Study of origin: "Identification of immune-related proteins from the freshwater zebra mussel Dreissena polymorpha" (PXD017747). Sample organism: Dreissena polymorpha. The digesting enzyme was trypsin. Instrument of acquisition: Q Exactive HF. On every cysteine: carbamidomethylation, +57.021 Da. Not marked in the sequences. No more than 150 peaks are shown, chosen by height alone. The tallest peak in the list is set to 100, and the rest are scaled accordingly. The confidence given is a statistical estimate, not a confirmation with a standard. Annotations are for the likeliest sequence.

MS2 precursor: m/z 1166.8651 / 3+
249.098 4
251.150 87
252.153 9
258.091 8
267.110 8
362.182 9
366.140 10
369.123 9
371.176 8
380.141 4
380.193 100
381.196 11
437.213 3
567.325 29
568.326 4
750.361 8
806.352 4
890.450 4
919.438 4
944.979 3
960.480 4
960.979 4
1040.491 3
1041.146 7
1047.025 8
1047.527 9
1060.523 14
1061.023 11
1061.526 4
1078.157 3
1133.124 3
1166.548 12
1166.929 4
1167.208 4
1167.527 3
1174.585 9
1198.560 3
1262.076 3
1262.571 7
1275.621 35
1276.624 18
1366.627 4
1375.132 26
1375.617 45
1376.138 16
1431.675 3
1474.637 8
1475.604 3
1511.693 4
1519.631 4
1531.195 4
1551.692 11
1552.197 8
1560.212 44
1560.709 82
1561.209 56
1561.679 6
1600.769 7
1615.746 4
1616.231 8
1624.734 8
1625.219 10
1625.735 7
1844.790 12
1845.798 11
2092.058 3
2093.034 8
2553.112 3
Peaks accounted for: none made
Peptide call: not identified
Observed mass: 3497.573 Da